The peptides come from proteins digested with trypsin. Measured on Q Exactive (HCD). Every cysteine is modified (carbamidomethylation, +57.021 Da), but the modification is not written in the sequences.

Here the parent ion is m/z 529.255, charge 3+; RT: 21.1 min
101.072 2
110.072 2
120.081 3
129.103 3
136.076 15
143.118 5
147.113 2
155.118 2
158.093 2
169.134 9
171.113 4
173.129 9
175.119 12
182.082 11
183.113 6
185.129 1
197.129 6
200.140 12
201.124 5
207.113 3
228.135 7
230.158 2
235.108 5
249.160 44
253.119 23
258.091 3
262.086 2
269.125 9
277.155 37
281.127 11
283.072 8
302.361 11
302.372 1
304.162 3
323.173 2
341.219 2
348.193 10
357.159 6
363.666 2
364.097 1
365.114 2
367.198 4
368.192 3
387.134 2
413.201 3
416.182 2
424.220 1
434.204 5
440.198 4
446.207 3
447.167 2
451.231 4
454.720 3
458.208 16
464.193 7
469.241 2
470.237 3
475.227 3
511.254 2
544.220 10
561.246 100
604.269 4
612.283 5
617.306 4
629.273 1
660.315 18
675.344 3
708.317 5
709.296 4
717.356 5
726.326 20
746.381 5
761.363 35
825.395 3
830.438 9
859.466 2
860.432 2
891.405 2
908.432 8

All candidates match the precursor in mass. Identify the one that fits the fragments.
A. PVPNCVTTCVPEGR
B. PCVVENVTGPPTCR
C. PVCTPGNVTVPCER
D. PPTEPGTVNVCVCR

PVCTPGNVTVPCER (C).

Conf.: 99%
Labelled peaks: y(1)-NH3 at 158.09, a(2) at 169.13, int. VT-CO at 173.13, y(1) at 175.12, int. VT-H2O at 183.11, b(2) at 197.13, int. VT at 201.12, int. PC at 258.09, int. CT at 262.09, int. PGN at 269.13, y(4)++ at 281.13, y(2) at 304.16, b(3) at 357.16, int. PGNV at 368.19, int. PCE at 387.13, b(4)-H2O at 440.20, y(3)-NH3 at 447.17, b(4) at 458.21, y(3) at 464.19, int. PGNVT at 469.24, y(4)-NH3 at 544.22, y(4) at 561.25, b(6) at 612.28, y(5) at 660.32, b(7)-H2O at 708.32, b(7)-NH3 at 709.30, b(7) at 726.33, y(6) at 761.36, b(8) at 825.40, y(7) at 860.43, b(9)-H2O at 908.43